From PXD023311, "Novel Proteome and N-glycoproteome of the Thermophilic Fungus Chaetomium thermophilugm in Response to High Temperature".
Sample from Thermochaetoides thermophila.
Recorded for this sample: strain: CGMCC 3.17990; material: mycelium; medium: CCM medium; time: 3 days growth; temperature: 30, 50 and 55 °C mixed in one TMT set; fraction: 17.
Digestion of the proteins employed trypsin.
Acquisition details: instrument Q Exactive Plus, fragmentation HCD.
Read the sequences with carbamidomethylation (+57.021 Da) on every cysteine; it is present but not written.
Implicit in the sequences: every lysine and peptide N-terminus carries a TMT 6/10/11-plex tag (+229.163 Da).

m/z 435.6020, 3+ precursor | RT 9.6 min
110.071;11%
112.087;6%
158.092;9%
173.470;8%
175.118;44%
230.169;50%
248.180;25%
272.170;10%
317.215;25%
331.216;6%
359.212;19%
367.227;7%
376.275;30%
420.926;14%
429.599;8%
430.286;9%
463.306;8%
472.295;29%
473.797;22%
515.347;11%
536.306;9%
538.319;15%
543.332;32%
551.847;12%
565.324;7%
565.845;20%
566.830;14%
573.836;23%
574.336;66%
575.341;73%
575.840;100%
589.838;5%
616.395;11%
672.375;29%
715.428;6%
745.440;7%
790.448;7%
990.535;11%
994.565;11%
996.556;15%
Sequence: ELAETKR [very high, 99%]
PTMs: only the fixed ones; Elemental formula: C51[13C]8H103N13[15N]2O17; Mass error: -1.8 ppm; Bond coverage: 5 of 6; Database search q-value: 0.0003; Protein: Pre-mRNA-splicing factor SPF27 (CTHT_0052340, G0SDM8); Position in protein: 159-165; Measured neutral mass: 1303.784 Da; Order taken from the database: T5-K6
Peak labels: 112.087 = immonium R-17, 158.092 = y1-17, 175.118 = y1, 230.169 = tag ion, 317.215 = y3^2, 331.216 = a1, 359.212 = b1, 429.599 = precursor-18^3, 472.295 = b2, 473.797 = y6^2, 543.332 = b3, 565.845 = b6^2, 616.395 = y3-17, 672.375 = b4, 745.440 = y4-17